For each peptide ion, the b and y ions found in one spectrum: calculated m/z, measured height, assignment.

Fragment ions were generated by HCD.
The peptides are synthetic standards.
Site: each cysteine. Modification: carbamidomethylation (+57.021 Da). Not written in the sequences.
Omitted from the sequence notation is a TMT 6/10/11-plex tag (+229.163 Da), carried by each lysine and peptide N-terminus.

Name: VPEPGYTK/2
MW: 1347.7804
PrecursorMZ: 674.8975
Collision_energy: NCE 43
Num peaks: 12
329.239 100 b1
376.276 39 y1
397.734 10 y5^2
426.291 4 b2
477.323 37 y2
555.334 13 b3
640.387 13 y3
697.408 19 y4
709.408 1 b5
794.461 82 y5
923.504 5 y6
1020.556 25 y7

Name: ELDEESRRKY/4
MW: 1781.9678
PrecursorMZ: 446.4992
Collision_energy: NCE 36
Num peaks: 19
182.081 19 y1
313.529 38 y5^3
348.224 5 y3^2
356.543 19 y6^3
359.213 57 b1
399.558 59 y7^3
415.553 3 b8^3
437.900 3 y8^3
469.790 6 y5^2
472.297 25 b2
475.595 9 y9^3
534.312 3 y6^2
539.339 8 y2
587.324 100 b3
598.833 4 y7^2
656.346 4 y8^2
712.888 7 y9^2
716.366 25 b4
845.409 13 b5